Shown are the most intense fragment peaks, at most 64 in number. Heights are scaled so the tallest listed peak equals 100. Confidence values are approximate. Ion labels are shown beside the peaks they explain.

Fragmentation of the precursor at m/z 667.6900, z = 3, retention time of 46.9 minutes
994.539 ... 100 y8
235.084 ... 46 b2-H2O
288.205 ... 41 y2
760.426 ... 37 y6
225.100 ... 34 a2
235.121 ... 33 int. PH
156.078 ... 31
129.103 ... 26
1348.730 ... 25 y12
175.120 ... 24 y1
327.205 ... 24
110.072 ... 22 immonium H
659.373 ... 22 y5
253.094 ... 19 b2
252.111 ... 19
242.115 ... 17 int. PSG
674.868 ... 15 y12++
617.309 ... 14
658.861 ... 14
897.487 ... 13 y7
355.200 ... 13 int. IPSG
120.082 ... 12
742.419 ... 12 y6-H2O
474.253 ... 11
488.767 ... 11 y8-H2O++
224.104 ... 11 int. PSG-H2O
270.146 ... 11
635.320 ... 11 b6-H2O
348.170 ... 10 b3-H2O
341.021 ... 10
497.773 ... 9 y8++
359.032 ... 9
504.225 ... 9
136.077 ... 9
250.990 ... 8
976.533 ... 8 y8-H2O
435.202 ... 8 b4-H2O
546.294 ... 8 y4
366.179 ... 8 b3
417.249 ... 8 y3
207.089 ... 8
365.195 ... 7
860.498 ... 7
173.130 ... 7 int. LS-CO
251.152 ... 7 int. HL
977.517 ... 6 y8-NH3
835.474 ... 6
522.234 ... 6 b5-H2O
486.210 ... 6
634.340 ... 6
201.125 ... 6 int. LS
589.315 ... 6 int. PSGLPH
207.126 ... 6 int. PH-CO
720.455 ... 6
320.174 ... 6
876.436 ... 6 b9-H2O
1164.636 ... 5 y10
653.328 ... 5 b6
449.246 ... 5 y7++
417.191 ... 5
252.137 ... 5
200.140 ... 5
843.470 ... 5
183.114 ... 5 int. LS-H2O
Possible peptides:
#1 N[+0.9840]HLSSIPSGLPHTLEELR - high, 99%
Elemental formula: C87H141N25O29
Calculated monoisotopic mass: 2000.0327 Da
Protein's organism: Homo sapiens

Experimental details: Source organism: Homo sapiens. The proteins had been digested by trypsin. Which fragmentation method? HCD.